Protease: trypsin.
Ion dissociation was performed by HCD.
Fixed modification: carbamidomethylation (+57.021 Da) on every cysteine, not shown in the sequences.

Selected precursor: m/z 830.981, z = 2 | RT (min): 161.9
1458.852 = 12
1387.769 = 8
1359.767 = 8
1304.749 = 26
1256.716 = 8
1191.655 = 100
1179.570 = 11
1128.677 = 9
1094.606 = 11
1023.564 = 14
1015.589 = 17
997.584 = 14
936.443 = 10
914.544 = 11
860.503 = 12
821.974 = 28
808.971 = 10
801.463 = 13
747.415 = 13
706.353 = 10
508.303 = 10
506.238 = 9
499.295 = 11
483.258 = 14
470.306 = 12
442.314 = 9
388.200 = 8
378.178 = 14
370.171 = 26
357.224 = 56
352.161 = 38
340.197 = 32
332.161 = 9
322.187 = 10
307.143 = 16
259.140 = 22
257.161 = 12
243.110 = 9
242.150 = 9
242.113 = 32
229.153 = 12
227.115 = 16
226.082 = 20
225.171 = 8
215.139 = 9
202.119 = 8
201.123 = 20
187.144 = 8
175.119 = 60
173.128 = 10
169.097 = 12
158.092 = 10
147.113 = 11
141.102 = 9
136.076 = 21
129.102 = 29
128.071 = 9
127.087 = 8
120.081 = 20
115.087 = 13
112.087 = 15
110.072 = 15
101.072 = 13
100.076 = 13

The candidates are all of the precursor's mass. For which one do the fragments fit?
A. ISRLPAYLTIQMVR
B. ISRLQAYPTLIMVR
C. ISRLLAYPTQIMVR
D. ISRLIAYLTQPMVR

A (ISRLPAYLTIQMVR).

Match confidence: 0.99
Labelled peaks:
101.072 → imm. Q
112.087 → imm. R-NH3
136.076 → imm. Y
141.102 → PA-CO internal
158.092 → y1-NH3
169.097 → PA internal
173.128 → a2
175.119 → y1
187.144 → LT-CO internal
201.123 → b2
215.139 → LT internal
242.150 → IQ internal
257.161 → y2-NH3
332.161 → PAY internal
340.197 → b3-NH3
357.224 → b3
388.200 → y3-NH3
442.314 → a4
470.306 → b4
499.295 → b9-H2O++
508.303 → b9++
747.415 → y6
801.463 → b7
821.974 → precursor-H2O++
860.503 → y7
914.544 → b8
997.584 → b9-H2O
1015.589 → b9
1023.564 → y8
1094.606 → y9
1128.677 → b10
1191.655 → y10
1256.716 → b11
1304.749 → y11
1387.769 → b12